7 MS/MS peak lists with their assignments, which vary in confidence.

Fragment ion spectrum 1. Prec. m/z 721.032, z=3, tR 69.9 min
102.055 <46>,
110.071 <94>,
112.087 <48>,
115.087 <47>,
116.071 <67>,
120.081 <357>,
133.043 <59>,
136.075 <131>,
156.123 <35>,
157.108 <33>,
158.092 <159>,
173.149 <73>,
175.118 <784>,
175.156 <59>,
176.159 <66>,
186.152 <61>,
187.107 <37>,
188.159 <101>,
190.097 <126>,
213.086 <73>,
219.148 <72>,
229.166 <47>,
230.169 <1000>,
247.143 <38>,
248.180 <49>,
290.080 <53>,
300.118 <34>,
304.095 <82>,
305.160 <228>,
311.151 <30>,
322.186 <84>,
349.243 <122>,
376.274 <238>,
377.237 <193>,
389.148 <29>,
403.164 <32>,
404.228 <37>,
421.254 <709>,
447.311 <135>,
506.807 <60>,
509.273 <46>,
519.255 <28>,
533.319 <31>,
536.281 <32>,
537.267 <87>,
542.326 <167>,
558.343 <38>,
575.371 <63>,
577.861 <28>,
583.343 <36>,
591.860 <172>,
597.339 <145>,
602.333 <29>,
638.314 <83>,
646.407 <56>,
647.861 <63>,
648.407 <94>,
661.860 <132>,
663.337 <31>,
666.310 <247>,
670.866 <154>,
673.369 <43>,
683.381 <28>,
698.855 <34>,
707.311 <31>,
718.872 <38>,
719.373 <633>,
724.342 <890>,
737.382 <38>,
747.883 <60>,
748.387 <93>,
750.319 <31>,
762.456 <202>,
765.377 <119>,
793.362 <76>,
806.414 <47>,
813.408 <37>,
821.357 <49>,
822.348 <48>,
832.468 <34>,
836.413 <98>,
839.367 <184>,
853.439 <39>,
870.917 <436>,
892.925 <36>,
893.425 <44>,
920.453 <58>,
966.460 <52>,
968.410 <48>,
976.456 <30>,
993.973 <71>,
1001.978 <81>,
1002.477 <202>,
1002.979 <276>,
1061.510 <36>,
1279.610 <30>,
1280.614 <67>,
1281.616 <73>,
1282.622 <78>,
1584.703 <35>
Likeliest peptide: [TMT6plex]-FC[Carbamidomethyl]EVAK[TMT6plex]EN[Deamidated]GMDVFR, 0.99
Peak identities: 102.06 is imm. E; 112.09 is imm. R-NH3; 120.08 is imm. F; 133.04 is imm. C(cam); 157.11 is y(1)-H2O; 158.09 is y(1)-NH3; 175.12 is y(1); 219.15 is internal-VF-CO; 230.17 is tag ion; 247.14 is internal-VF; 290.08 is internal-C[Carbamidomethyl]E; 304.10 is internal-N[Deamidated]GM; 305.16 is y(2)-NH3; 322.19 is y(2); 349.24 is a(1); 377.24 is b(1); 389.15 is internal-C[Carbamidomethyl]EV; 403.16 is internal-GMDV; 404.23 is y(3)-NH3; 421.25 is y(3); 509.27 is a(2); 519.26 is b(2)-H2O; 536.28 is y(4); 537.27 is b(2); 558.34 is internal-AK[TMT6plex]E; 597.34 is b(6)++; 602.33 is internal-K[TMT6plex]EN[Deamidated]; 638.31 is a(3); 661.86 is b(7)++; 663.34 is y(9)++; 666.31 is b(3); 673.37 is internal-AK[TMT6plex]EN[Deamidated]; 698.86 is y(10)++; 707.31 is y(6)-NH3; 719.37 is b(8)++; 724.34 is y(6); 737.38 is a(4); 747.88 is b(9)++; 748.39 is y(11)++; 765.38 is b(4); 813.41 is b(10)++; 821.36 is y(7)-H2O; 822.35 is y(7)-NH3; 836.41 is b(5); 839.37 is y(7); 870.92 is b(11)++; 892.93 is y(13)++; 893.43 is y(13)++ M+1; 920.45 is b(12)++; 968.41 is y(8)

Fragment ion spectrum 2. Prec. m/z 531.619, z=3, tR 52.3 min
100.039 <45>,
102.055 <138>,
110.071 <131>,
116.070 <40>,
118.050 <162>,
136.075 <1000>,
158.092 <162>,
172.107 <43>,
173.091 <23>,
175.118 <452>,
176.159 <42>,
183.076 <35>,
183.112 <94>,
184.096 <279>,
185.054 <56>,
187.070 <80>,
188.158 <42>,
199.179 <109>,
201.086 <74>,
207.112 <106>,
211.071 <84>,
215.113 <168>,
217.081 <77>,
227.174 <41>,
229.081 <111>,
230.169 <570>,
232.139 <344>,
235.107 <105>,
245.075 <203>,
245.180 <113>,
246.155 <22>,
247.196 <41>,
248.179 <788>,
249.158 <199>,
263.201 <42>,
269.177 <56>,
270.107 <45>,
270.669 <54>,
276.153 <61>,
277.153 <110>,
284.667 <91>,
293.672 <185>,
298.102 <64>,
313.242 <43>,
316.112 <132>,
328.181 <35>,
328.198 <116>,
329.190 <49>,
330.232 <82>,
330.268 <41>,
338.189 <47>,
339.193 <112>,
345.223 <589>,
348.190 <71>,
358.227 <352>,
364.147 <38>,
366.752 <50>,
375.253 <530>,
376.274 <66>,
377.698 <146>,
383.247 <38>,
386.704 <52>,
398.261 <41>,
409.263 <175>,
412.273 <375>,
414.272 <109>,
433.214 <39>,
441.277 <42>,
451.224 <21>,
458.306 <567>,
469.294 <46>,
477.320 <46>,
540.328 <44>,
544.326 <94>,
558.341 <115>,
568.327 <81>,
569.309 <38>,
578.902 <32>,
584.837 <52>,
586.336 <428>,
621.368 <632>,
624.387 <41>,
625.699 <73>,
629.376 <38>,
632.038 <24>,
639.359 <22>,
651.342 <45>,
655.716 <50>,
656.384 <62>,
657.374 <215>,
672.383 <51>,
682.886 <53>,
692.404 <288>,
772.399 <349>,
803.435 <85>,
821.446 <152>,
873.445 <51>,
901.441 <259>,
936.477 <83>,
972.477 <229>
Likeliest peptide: [TMT6plex]-QK[Succinyl]ADEAYLIGR, 0.90
Peak identities: 102.06 is imm. E; 136.08 is imm. Y; 158.09 is y(1)-NH3; 173.09 is internal-EA-CO; 175.12 is y(1); 183.08 is internal-EA-H2O; 187.07 is internal-AD; 199.18 is internal-LI-CO; 201.09 is internal-EA; 207.11 is internal-AY-CO; 215.11 is y(2)-NH3; 217.08 is internal-DE-CO; 227.17 is internal-LI; 230.17 is tag ion; 232.14 is y(2); 235.11 is internal-AY; 245.08 is internal-DE; 249.16 is internal-YL-CO; 277.15 is internal-YL; 284.67 is b(2)-H2O++; 293.67 is b(2)++; 298.10 is internal-ADE-H2O; 316.11 is internal-ADE; 328.20 is y(3)-NH3; 329.19 is b(3)++; 330.23 is a(1); 338.19 is y(6)-NH3++; 345.22 is y(3); 348.19 is internal-AYL; 358.23 is b(1); 364.15 is internal-EAY; 377.70 is b(4)-H2O++; 386.70 is b(4)++; 441.28 is y(4)-NH3; 451.22 is b(5)++; 458.31 is y(4); 558.34 is a(2); 568.33 is b(2)-H2O; 569.31 is b(2)-NH3; 586.34 is b(2); 621.37 is y(5); 629.38 is a(3); 639.36 is b(3)-H2O; 657.37 is b(3); 692.40 is y(6); 772.40 is b(4); 803.44 is y(7)-H2O; 821.45 is y(7); 873.45 is a(5); 901.44 is b(5); 936.48 is y(8); 972.48 is b(6)

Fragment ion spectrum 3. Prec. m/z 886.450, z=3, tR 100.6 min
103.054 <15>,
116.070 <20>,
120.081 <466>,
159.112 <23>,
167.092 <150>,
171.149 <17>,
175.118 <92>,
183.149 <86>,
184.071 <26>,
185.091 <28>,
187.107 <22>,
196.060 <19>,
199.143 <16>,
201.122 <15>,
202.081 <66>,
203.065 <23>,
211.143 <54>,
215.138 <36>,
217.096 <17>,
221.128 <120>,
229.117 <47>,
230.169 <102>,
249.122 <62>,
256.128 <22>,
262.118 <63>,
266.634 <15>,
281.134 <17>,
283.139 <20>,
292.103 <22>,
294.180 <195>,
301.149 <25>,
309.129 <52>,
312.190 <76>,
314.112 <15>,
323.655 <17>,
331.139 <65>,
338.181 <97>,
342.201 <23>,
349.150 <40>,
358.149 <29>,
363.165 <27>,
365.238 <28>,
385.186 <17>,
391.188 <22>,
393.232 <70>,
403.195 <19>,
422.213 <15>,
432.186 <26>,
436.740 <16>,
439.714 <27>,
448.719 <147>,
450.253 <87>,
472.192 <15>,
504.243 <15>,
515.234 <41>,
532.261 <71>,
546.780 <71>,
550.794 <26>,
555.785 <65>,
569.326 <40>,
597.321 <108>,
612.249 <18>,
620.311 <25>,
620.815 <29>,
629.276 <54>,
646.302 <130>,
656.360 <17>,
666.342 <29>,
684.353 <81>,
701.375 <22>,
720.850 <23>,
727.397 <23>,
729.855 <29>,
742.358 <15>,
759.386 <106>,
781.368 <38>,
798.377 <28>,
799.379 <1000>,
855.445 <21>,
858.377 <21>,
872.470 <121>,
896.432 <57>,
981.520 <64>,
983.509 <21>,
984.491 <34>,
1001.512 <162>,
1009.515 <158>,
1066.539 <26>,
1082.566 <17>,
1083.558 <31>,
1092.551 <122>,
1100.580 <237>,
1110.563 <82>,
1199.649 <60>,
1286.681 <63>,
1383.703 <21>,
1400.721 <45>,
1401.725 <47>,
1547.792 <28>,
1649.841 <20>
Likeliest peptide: [TMT6plex]-YGFSDPLTFNSVVELINH[Carbamidomethyl]YR, 0.90
Peak identities: 120.08 is imm. F; 159.11 is internal-SV-CO; 171.15 is internal-VV-CO; 175.12 is y(1); 183.15 is internal-PL-CO; 184.07 is internal-NS-H2O; 187.11 is internal-SV; 199.14 is internal-VV; 201.12 is internal-VE-CO; 202.08 is internal-NS; 203.07 is internal-SD; 211.14 is internal-PL; 215.14 is internal-LT; 221.13 is internal-TF-CO; 229.12 is internal-VE; 230.17 is tag ion; 249.12 is internal-TF; 262.12 is internal-FN; 266.63 is y(3)++; 281.13 is internal-NH[Carbamidomethyl]-CO; 283.14 is internal-NSV-H2O; 294.18 is internal-PLT-H2O; 301.15 is internal-NSV; 309.13 is internal-NH[Carbamidomethyl]; 312.19 is internal-PLT; 323.66 is y(4)++; 331.14 is internal-FNS-H2O; 338.18 is y(2); 342.20 is internal-VEL; 349.15 is internal-FNS; 358.15 is internal-H[Carbamidomethyl]Y; 363.17 is internal-TFN; 365.24 is a(1); 393.23 is b(1); 422.21 is internal-INH[Carbamidomethyl]; 436.74 is y(6)++; 450.25 is b(2); 472.19 is internal-NH[Carbamidomethyl]Y; 515.23 is y(3)-NH3; 532.26 is y(3); 550.79 is y(8)++; 569.33 is a(3); 597.32 is b(3); 629.28 is y(4)-NH3; 646.30 is y(4); 656.36 is a(4); 666.34 is b(4)-H2O; 684.35 is b(4); 742.36 is y(5)-NH3; 759.39 is y(5); 781.37 is b(5)-H2O; 799.38 is b(5); 855.45 is y(6)-NH3; 872.47 is y(6); 896.43 is b(6); 981.52 is a(7); 983.51 is y(7)-H2O; 984.49 is y(7)-NH3; 1001.51 is y(7); 1009.52 is b(7); 1082.57 is y(8)-H2O; 1083.56 is y(8)-NH3; 1092.55 is b(8)-H2O; 1100.58 is y(8); 1110.56 is b(8); 1199.65 is y(9); 1286.68 is y(10); 1383.70 is y(11)-NH3; 1400.72 is y(11); 1401.73 is y(11) M+1; 1547.79 is y(12)

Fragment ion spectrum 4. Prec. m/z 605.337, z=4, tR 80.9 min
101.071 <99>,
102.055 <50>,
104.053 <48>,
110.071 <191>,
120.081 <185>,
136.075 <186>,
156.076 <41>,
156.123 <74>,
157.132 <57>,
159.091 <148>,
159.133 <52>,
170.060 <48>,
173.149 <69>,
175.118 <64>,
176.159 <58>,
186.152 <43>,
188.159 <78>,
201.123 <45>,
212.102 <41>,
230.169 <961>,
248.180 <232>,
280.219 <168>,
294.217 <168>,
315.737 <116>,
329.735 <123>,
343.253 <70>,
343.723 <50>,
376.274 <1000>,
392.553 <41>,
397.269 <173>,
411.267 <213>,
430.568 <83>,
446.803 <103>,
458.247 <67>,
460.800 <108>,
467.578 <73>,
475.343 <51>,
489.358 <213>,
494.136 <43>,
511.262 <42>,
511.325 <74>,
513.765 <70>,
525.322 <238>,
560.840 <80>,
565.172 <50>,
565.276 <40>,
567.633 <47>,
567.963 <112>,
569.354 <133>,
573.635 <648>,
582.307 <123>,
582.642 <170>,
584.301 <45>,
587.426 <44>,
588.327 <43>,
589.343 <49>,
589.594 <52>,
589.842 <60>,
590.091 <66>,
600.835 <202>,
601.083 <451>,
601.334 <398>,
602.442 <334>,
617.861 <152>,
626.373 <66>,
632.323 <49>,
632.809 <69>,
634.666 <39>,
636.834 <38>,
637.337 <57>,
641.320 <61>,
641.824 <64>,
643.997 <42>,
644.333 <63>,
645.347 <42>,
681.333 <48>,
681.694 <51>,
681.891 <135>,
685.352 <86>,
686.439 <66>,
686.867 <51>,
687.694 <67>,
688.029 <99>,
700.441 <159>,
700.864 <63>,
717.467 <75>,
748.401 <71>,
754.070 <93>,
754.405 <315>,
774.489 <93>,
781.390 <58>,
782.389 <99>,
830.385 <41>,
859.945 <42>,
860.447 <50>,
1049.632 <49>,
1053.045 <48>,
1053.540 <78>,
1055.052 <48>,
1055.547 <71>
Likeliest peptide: none found

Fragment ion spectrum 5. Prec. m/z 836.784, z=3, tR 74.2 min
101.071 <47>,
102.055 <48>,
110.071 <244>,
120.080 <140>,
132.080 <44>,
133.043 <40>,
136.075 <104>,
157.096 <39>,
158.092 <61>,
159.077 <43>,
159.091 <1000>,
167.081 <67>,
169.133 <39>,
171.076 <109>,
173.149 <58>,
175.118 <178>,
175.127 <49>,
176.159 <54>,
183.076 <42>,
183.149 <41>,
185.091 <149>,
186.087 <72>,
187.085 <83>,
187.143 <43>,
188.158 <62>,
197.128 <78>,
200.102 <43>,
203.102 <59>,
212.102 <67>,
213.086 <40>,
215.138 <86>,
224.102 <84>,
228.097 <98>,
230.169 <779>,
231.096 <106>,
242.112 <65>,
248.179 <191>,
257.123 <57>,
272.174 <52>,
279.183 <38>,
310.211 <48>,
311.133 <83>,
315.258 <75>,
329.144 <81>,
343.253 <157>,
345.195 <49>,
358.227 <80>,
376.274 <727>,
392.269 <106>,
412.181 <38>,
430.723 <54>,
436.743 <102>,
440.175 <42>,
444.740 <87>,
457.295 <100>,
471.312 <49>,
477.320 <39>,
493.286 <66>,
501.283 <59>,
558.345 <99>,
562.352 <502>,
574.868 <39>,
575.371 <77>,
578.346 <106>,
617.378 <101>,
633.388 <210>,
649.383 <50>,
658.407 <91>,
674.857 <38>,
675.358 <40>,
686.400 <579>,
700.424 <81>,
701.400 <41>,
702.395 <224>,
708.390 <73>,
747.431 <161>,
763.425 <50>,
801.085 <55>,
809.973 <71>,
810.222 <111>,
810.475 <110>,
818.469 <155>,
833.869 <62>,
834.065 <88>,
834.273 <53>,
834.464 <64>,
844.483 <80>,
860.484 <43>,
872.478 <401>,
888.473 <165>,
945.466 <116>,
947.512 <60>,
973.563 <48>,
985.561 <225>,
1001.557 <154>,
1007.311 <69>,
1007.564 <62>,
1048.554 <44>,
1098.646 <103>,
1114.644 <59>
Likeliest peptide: [TMT6plex]-INTQW[Oxidation]LLTSGTTEANAWK[TMT6plex], 0.60
Peak identities: 101.07 is imm. Q; 102.06 is imm. E; 159.09 is imm. W; 230.17 is tag ion; 257.12 is internal-ANA; 315.26 is a(1); 343.25 is b(1); 376.27 is y(1); 457.30 is b(2); 558.35 is b(3); 562.35 is y(2); 633.39 is y(3); 658.41 is a(4); 686.40 is b(4); 747.43 is y(4); 818.47 is y(5); 860.48 is a(5); 888.47 is b(5); 947.51 is y(6); 973.56 is a(6); 1001.56 is b(6); 1048.55 is y(7); 1114.64 is b(7)

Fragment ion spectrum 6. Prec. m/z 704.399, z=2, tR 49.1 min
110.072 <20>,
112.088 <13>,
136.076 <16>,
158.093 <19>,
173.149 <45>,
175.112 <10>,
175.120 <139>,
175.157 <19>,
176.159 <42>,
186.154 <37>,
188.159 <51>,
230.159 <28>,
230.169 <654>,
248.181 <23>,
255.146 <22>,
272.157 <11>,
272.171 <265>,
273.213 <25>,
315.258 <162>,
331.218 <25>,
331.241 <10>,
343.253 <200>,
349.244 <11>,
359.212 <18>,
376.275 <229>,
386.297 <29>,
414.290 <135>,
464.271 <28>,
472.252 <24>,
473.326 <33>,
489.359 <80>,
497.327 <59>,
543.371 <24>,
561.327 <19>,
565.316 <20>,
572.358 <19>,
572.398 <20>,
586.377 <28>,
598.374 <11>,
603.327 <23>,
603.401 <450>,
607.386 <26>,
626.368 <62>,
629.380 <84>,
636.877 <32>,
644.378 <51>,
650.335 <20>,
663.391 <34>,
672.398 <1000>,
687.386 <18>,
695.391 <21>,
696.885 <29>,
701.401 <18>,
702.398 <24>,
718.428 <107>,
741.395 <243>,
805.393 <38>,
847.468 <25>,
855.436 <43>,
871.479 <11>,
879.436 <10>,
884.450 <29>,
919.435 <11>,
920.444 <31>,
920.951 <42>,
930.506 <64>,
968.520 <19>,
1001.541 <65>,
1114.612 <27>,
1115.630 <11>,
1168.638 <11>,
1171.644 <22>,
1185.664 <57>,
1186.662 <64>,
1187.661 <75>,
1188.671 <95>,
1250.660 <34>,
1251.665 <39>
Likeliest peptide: [TMT6plex]-LAM[Oxidation]EN[Deamidated]NIK[TMT6plex], 0.99
Peak identities: 230.17 is tag ion; 315.26 is a(1); 343.25 is b(1); 376.28 is y(1); 386.30 is a(2); 414.29 is b(2); 489.36 is y(2); 497.33 is b(3)-CH4SO; 561.33 is b(3); 586.38 is y(3)-NH3; 603.40 is y(3); 626.37 is b(4)-CH4SO; 672.40 is precursor-CH4SO++; 695.39 is precursor-H2O++; 701.40 is y(4)-NH3; 718.43 is y(4); 741.40 is b(5)-CH4SO; 805.39 is b(5); 847.47 is y(5); 855.44 is b(6)-CH4SO; 919.44 is b(6); 930.51 is y(6)-CH4SO; 968.52 is b(7)-CH4SO; 1001.54 is y(7)-CH4SO

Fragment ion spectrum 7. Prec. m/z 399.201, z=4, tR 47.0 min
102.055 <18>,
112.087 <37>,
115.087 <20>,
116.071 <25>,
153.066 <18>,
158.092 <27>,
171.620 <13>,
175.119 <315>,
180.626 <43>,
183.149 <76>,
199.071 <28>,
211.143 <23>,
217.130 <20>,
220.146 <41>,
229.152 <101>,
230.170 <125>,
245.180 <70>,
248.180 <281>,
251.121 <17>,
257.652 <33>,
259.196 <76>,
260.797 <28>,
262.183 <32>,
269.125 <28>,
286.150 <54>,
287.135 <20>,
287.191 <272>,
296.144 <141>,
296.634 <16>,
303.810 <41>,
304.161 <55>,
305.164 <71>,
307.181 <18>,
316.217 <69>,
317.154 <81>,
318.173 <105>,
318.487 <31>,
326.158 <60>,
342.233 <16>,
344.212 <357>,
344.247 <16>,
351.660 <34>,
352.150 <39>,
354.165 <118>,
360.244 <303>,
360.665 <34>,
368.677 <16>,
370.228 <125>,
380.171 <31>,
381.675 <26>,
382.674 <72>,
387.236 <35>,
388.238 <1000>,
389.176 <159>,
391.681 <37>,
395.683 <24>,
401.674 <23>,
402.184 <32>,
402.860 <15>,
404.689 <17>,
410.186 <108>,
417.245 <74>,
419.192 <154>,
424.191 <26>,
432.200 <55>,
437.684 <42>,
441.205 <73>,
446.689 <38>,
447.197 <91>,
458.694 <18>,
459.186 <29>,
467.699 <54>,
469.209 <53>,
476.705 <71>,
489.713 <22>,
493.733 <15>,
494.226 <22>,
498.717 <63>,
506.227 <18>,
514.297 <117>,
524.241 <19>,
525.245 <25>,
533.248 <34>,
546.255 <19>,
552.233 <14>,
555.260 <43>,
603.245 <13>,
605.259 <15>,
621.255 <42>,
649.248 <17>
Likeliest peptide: [TMT6plex]-GTPLDTEVPLER with a calcium ion in place of two protons (+37.947 Da) (unlocalised), 0.90
Peak identities: 102.06 is imm. E; 112.09 is imm. R-NH3; 158.09 is y(1)-NH3; 175.12 is y(1); 183.15 is internal-PL-CO; 211.14 is internal-PL; 230.17 is tag ion; 257.65 is y(4)++; 259.20 is a(1); 286.15 is y(2)-H2O; 287.14 is y(2)-NH3; 287.19 is b(1); 304.16 is y(2); 360.24 is a(2); 370.23 is b(2)-H2O; 381.68 is y(6)-H2O++; 388.24 is b(2); 417.25 is y(3); 432.20 is y(7)-H2O++; 441.21 is y(7)++; 489.71 is y(8)-H2O++; 498.72 is y(8)++; 514.30 is y(4); 546.26 is y(9)-H2O++; 555.26 is y(9)++

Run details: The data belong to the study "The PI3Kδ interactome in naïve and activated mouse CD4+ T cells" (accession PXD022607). The analysed material came from Mus musculus. Recorded for this sample: material: CD4+ T cell blasts; extract: streptavidin affinity purification; mixed: p110δ-AviTag vs control pull-down, unstimulated vs TCR-stimulated. Proteolysis: trypsin. Instrument: Q Exactive Plus; fragmentation: HCD.